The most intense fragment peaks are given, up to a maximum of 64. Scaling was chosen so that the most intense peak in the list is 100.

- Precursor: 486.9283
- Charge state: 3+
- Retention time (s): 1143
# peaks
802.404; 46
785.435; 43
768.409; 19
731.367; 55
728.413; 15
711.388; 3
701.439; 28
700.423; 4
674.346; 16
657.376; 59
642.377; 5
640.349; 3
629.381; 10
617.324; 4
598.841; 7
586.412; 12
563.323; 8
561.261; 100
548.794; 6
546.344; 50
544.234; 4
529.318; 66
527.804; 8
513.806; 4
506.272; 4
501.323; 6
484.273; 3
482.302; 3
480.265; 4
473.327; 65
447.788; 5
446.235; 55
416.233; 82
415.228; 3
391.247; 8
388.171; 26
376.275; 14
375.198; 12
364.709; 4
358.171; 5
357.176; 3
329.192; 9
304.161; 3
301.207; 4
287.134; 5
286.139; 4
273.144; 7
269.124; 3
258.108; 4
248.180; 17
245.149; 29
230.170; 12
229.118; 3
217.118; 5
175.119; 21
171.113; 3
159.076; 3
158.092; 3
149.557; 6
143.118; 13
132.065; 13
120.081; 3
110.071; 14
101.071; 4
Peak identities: 175.119 (y1); 304.161 (y2); 375.198 (y3); 446.235 (y4); 561.261 (y5); 674.346 (y6); 731.367 (y7); 802.404 (y8); 301.207 (b1); 416.233 (b2); 529.318 (b3); 657.376 (b4); 728.413 (b5); 785.435 (b6); 158.092 (y1-NH3); 287.134 (y2-NH3); 358.171 (y3-NH3); 544.234 (y5-NH3); 640.349 (b4-NH3); 711.388 (b5-NH3); 768.409 (b6-NH3); 501.323 (a3); 629.381 (a4); 700.423 (a5); 143.118 (internal GI-CO); 171.113 (internal GI); 229.118 (internal DL); 258.108 (internal DAA); 286.139 (internal GID); 357.176 (internal DLQ); 101.071 (Imm-Q); 230.170 (cleaved tag)
Ranking:
- (tmt)-ADLQAGIDAAER 0.99
Modified residues: a TMT 6/10/11-plex tag on the N-terminus
Formula: C58[13C]4H104N17[15N]O22
Matched intensity: 64%
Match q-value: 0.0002

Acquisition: The sample comes from Thermochaetoides thermophila. Sample details: strain: CGMCC 3.17990; material: mycelium; medium: CCM medium; time: 3 days growth; temperature: 30, 50 and 55 °C mixed in one TMT set; fraction: 3. Proteins were digested with trypsin. Fragmentation by HCD; spectra measured on Q Exactive Plus.